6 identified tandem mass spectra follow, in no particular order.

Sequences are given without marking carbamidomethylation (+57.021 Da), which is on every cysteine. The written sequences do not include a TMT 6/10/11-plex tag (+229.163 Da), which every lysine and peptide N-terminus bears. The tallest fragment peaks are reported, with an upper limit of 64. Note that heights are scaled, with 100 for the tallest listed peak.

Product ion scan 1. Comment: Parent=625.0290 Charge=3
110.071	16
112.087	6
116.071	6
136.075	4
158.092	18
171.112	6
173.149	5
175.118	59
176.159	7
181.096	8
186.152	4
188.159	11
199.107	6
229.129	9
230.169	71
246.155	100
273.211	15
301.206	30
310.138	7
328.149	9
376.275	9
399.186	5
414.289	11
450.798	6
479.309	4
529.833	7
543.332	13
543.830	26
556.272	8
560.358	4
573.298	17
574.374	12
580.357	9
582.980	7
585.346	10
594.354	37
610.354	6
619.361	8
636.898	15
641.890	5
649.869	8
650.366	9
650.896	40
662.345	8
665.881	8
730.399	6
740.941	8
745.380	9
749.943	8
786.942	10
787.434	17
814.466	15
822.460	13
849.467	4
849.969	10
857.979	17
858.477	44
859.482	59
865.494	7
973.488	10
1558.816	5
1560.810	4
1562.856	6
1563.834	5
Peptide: AIEKGETLPTEAR - confident, 99%
Formula: C76[13C]8H143N19[15N]2O26
Monoisotopic mass: 1872.0722 Da
Precursor neutral mass: 1872.065 Da
Fragment annotation:
110.071	16 unknown
112.087	6 imm. R-NH3
116.071	6 unknown
136.075	4 unknown
158.092	18 y1-NH3
171.112	6 PT-CO internal
173.149	5 unknown
175.118	59 y1
176.159	7 unknown
181.096	8 PT-H2O internal
186.152	4 unknown
188.159	11 unknown
199.107	6 PT internal
229.129	9 y2-NH3
230.169	71 intact tag
246.155	100 y2
273.211	15 a1
301.206	30 b1
310.138	7 PTE-H2O internal
328.149	9 PTE internal
376.275	9 unknown
399.186	5 PTEA internal
414.289	11 b2
450.798	6 b4++
479.309	4 b5++
529.833	7 unknown
543.332	13 b3
543.830	26 b6++
556.272	8 y5-NH3
560.358	4 unknown
573.298	17 y5
574.374	12 unknown
580.357	9 unknown
582.980	7 unknown
585.346	10 b7-H2O++
594.354	37 b7++
610.354	6 unknown
619.361	8 unknown
636.898	15 unknown
641.890	5 b8-H2O++
649.869	8 unknown
650.366	9 unknown
650.896	40 b8++
662.345	8 unknown
665.881	8 y10++
730.399	6 y11++
740.941	8 b10-H2O++
745.380	9 unknown
749.943	8 b10++
786.942	10 y12++
787.434	17 y7
814.466	15 b11++
822.460	13 unknown
849.467	4 unknown
849.969	10 unknown
857.979	17 unknown
858.477	44 unknown
859.482	59 unknown
865.494	7 unknown
973.488	10 y9
1558.816	5 unknown
1560.810	4 unknown
1562.856	6 unknown
1563.834	5 unknown

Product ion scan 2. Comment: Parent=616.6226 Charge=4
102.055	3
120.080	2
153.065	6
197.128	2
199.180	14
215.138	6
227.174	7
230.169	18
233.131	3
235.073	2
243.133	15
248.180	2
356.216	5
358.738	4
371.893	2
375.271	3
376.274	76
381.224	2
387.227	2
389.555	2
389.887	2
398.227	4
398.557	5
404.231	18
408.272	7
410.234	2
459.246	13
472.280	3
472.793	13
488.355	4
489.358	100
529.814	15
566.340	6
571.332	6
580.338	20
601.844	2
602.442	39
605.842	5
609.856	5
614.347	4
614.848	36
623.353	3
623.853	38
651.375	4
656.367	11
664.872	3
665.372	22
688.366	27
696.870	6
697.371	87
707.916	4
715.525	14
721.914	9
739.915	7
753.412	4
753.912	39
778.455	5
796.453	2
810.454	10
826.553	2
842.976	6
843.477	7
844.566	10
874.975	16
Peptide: KEVENTSM[+15.9949]ILELIIK - confident, 99%
Formula: C102[13C]12H198N21[15N]3O32S
Monoisotopic mass: 2462.4638 Da
Precursor neutral mass: 2462.461 Da
Fragment annotation:
102.055	3 imm. E
120.080	2 unknown
153.065	6 unknown
197.128	2 unknown
199.180	14 IL-CO internal
215.138	6 LE-CO internal
227.174	7 IL internal
230.169	18 intact tag
233.131	3 unknown
235.073	2 SM[+15.9949] internal
243.133	15 LE internal
248.180	2 unknown
356.216	5 ILE internal
358.738	4 b2++
371.893	2 unknown
375.271	3 unknown
376.274	76 y1
381.224	2 unknown
387.227	2 unknown
389.555	2 unknown
389.887	2 unknown
398.227	4 unknown
398.557	5 unknown
404.231	18 unknown
408.272	7 b3++
410.234	2 unknown
459.246	13 unknown
472.280	3 unknown
472.793	13 b4++
488.355	4 unknown
489.358	100 y2
529.814	15 b5++
566.340	6 unknown
571.332	6 b6-H2O++
580.338	20 b6++
601.844	2 unknown
602.442	39 y3
605.842	5 unknown
609.856	5 unknown
614.347	4 unknown
614.848	36 b7-H2O++
623.353	3 unknown
623.853	38 b7++
651.375	4 unknown
656.367	11 unknown
664.872	3 unknown
665.372	22 unknown
688.366	27 b8-H2O++
696.870	6 unknown
697.371	87 b8++
707.916	4 unknown
715.525	14 y4
721.914	9 unknown
739.915	7 unknown
753.412	4 unknown
753.912	39 b9++
778.455	5 unknown
796.453	2 unknown
810.454	10 b10++
826.553	2 y5-H2O
842.976	6 unknown
843.477	7 unknown
844.566	10 y5
874.975	16 b11++

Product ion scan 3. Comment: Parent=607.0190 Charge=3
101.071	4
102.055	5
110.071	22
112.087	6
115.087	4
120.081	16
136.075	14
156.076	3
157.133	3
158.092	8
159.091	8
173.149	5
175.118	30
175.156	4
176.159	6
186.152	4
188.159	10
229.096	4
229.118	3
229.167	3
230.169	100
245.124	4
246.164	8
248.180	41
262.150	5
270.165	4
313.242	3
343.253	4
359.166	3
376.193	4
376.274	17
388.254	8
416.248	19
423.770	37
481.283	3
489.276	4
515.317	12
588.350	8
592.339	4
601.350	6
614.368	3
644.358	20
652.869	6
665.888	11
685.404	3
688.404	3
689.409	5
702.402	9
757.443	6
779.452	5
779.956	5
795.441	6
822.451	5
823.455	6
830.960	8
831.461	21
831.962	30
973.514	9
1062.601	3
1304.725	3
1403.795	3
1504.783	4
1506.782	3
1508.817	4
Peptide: WVELTDKLNSR - confident, 99%
Formula: C76[13C]8H137N19[15N]2O23
Monoisotopic mass: 1818.0405 Da
Precursor neutral mass: 1818.035 Da
Fragment annotation:
101.071	4 unknown
102.055	5 imm. E
110.071	22 unknown
112.087	6 imm. R-NH3
115.087	4 unknown
120.081	16 unknown
136.075	14 unknown
156.076	3 unknown
157.133	3 unknown
158.092	8 y1-NH3
159.091	8 imm. W
173.149	5 unknown
175.118	30 y1
175.156	4 unknown
176.159	6 unknown
186.152	4 unknown
188.159	10 unknown
229.096	4 unknown
229.118	3 unknown
229.167	3 unknown
230.169	100 intact tag
245.124	4 y2-NH3
246.164	8 unknown
248.180	41 unknown
262.150	5 y2
270.165	4 unknown
313.242	3 unknown
343.253	4 unknown
359.166	3 y3-NH3
376.193	4 y3
376.274	17 unknown
388.254	8 a1
416.248	19 b1
423.770	37 y5++
481.283	3 y6++
489.276	4 y4
515.317	12 b2
588.350	8 y8++
592.339	4 unknown
601.350	6 unknown
614.368	3 unknown
644.358	20 b3
652.869	6 y9++
665.888	11 b7++
685.404	3 unknown
688.404	3 unknown
689.409	5 unknown
702.402	9 y10++
757.443	6 b4
779.452	5 b9++
779.956	5 b9++ isotope
795.441	6 unknown
822.451	5 unknown
823.455	6 unknown
830.960	8 unknown
831.461	21 unknown
831.962	30 unknown
973.514	9 b6
1062.601	3 y7
1304.725	3 y9
1403.795	3 y10
1504.783	4 unknown
1506.782	3 unknown
1508.817	4 unknown

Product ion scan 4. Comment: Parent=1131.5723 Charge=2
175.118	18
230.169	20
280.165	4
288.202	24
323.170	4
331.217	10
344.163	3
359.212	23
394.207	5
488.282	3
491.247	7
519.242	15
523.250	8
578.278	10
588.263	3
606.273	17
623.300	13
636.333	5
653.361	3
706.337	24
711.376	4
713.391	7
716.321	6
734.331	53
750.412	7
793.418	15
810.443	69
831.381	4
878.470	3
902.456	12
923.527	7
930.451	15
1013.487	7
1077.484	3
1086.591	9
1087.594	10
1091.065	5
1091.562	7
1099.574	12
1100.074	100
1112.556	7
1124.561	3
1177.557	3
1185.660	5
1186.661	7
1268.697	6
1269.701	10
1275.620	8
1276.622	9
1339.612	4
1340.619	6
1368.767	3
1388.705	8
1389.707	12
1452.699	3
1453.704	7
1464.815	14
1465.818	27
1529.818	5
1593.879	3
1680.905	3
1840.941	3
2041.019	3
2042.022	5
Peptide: ECSQPVM[+15.9949]VYIPPQAELR - confident, 99%
Formula: C96[13C]4H161N24[15N]O30S2
Monoisotopic mass: 2261.1387 Da
Precursor neutral mass: 2261.130 Da
Fragment annotation:
175.118	18 y1
230.169	20 intact tag
280.165	4 unknown
288.202	24 y2
323.170	4 PPQ internal
331.217	10 a1
344.163	3 PVM[+15.9949] internal
359.212	23 b1
394.207	5 PPQA internal
488.282	3 y4
491.247	7 a2
519.242	15 b2
523.250	8 PPQAE internal
578.278	10 a3
588.263	3 b3-H2O
606.273	17 b3
623.300	13 unknown
636.333	5 PPQAEL internal
653.361	3 unknown
706.337	24 a4
711.376	4 unknown
713.391	7 y6
716.321	6 b4-H2O
734.331	53 b4
750.412	7 unknown
793.418	15 y7-NH3
810.443	69 y7
831.381	4 b5
878.470	3 unknown
902.456	12 a6
923.527	7 y8
930.451	15 b6
1013.487	7 b7-CH4SO
1077.484	3 b7
1086.591	9 y9
1087.594	10 y9 isotope
1091.065	5 unknown
1091.562	7 unknown
1099.574	12 precursor-CH4SO++
1100.074	100 unknown
1112.556	7 b8-CH4SO
1124.561	3 unknown
1177.557	3 unknown
1185.660	5 y10
1186.661	7 y10 isotope
1268.697	6 y11-CH4SO
1269.701	10 unknown
1275.620	8 b9-CH4SO
1276.622	9 b9-CH4SO isotope
1339.612	4 b9
1340.619	6 b9 isotope
1368.767	3 unknown
1388.705	8 b10-CH4SO
1389.707	12 b10-CH4SO isotope
1452.699	3 b10
1453.704	7 unknown
1464.815	14 y13-CH4SO
1465.818	27 unknown
1529.818	5 unknown
1593.879	3 unknown
1680.905	3 unknown
1840.941	3 unknown
2041.019	3 unknown
2042.022	5 unknown

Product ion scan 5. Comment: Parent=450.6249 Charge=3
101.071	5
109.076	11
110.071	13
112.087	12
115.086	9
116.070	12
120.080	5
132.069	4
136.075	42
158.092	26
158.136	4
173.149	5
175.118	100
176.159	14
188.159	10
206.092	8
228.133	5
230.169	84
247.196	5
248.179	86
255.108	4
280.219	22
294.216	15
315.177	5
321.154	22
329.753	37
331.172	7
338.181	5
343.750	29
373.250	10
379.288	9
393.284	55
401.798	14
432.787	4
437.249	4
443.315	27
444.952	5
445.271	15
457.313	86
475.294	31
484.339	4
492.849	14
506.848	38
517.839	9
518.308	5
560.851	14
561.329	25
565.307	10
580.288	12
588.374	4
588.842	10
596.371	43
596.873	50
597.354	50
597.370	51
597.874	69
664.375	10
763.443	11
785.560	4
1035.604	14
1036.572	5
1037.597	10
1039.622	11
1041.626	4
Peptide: KVVQVYR - confident, 99%
Formula: C57[13C]8H110N14[15N]2O14
Monoisotopic mass: 1348.8597 Da
Precursor neutral mass: 1348.853 Da
Fragment annotation:
101.071	5 imm. Q
109.076	11 unknown
110.071	13 unknown
112.087	12 imm. R-NH3
115.086	9 unknown
116.070	12 unknown
120.080	5 unknown
132.069	4 unknown
136.075	42 imm. Y
158.092	26 y1-NH3
158.136	4 unknown
173.149	5 unknown
175.118	100 y1
176.159	14 unknown
188.159	10 unknown
206.092	8 unknown
228.133	5 unknown
230.169	84 intact tag
247.196	5 unknown
248.179	86 unknown
255.108	4 unknown
280.219	22 unknown
294.216	15 b1++
315.177	5 unknown
321.154	22 y2-NH3
329.753	37 unknown
331.172	7 unknown
338.181	5 y2
343.750	29 b2++
373.250	10 unknown
379.288	9 unknown
393.284	55 b3++
401.798	14 unknown
432.787	4 unknown
437.249	4 y3
443.315	27 unknown
444.952	5 precursor-NH3+++
445.271	15 unknown
457.313	86 b4++
475.294	31 unknown
484.339	4 unknown
492.849	14 unknown
506.848	38 b5++
517.839	9 unknown
518.308	5 unknown
560.851	14 unknown
561.329	25 unknown
565.307	10 y4
580.288	12 unknown
588.374	4 b6++
588.842	10 unknown
596.371	43 unknown
596.873	50 unknown
597.354	50 unknown
597.370	51 unknown
597.874	69 unknown
664.375	10 y5
763.443	11 y6
785.560	4 b3
1035.604	14 unknown
1036.572	5 unknown
1037.597	10 unknown
1039.622	11 unknown
1041.626	4 unknown

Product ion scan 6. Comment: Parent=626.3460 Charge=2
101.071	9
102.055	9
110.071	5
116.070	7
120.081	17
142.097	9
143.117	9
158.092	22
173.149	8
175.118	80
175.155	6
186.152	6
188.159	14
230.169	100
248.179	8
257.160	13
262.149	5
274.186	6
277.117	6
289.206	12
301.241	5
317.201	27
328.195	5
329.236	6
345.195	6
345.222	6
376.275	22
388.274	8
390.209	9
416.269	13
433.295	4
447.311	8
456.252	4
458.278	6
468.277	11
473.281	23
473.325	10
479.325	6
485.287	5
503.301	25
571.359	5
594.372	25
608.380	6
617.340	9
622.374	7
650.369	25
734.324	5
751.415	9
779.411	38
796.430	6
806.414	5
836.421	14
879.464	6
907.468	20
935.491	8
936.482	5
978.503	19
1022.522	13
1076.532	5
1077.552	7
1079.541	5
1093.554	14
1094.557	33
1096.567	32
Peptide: SVSFEQAVR - confident, 99%
Formula: C52[13C]4H91N14[15N]O17
Monoisotopic mass: 1250.6822 Da
Precursor neutral mass: 1250.677 Da
Fragment annotation:
101.071	9 imm. Q
102.055	9 imm. E
110.071	5 unknown
116.070	7 unknown
120.081	17 imm. F
142.097	9 unknown
143.117	9 unknown
158.092	22 y1-NH3
173.149	8 unknown
175.118	80 y1
175.155	6 unknown
186.152	6 unknown
188.159	14 unknown
230.169	100 intact tag
248.179	8 unknown
257.160	13 y2-NH3
262.149	5 unknown
274.186	6 y2
277.117	6 FE internal
289.206	12 a1
301.241	5 unknown
317.201	27 b1
328.195	5 y3-NH3
329.236	6 unknown
345.195	6 unknown
345.222	6 y3
376.275	22 unknown
388.274	8 a2
390.209	9 unknown
416.269	13 b2
433.295	4 unknown
447.311	8 unknown
456.252	4 y4-NH3
458.278	6 unknown
468.277	11 unknown
473.281	23 y4
473.325	10 unknown
479.325	6 unknown
485.287	5 b3-H2O
503.301	25 b3
571.359	5 unknown
594.372	25 unknown
608.380	6 unknown
617.340	9 precursor-H2O++
622.374	7 a4
650.369	25 b4
734.324	5 unknown
751.415	9 a5
779.411	38 b5
796.430	6 unknown
806.414	5 unknown
836.421	14 y7
879.464	6 unknown
907.468	20 b6
935.491	8 y8
936.482	5 unknown
978.503	19 b7
1022.522	13 unknown
1076.532	5 unknown
1077.552	7 unknown
1079.541	5 unknown
1093.554	14 unknown
1094.557	33 unknown
1096.567	32 unknown

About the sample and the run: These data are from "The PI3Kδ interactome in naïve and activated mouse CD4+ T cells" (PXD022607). The biological source of the sample is Mus musculus. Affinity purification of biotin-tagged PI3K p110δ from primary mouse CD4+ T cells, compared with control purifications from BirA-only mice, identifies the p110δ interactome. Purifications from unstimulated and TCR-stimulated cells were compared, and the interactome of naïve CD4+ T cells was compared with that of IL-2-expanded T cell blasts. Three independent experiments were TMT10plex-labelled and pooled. Proteins were subjected to digestion with trypsin. Data were collected with HCD fragmentation on Q Exactive Plus.